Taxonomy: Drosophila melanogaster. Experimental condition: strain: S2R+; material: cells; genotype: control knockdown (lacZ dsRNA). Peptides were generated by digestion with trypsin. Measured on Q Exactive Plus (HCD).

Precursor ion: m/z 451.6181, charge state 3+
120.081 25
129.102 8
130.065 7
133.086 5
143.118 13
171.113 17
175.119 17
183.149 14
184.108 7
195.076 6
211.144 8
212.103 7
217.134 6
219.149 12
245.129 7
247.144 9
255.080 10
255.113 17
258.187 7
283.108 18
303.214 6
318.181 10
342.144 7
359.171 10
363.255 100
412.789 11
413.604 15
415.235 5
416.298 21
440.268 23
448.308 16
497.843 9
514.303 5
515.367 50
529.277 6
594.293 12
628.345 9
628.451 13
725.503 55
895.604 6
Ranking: {"NPFVAVPIVLKR": "99%"}
PTMs: none
Mass error: -1.1 ppm
Share of listed intensity explained: 83%
Bond coverage: 11 of 11
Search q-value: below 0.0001
Source protein: Paired amphipathic helix protein Sin3a (Sin3A, A0A0B4K765)
Location: 1174-1185
Precursor neutral mass: 1351.832 Da
Order not fixed by the main ion series: none
Fragment assignments: y1 at 175.119; y2 at 303.214; y3 at 416.298; y4 at 515.367; y4++ at 258.187; y5 at 628.451; y6 at 725.503; y6++ at 363.255; y7++ at 412.789; y8 at 895.604; y8++ at 448.308; y9++ at 497.843; y11+++ at 413.604; b2 at 212.103; b3 at 359.171; b5 at 529.277; b6 at 628.345; b2-NH3 at 195.076; b3-NH3 at 342.144; a2 at 184.108; int(VA-CO) at 143.118; int(VA) at 171.113; int(PI-CO) at 183.149; int(PI) at 211.144; int(PF-CO) at 217.134; int(FV-CO) at 219.149; int(PF) at 245.129; int(FV) at 247.144; int(FVA) at 318.181; int(PFVA) at 415.235; int(PFVAV) at 514.303; imm F at 120.081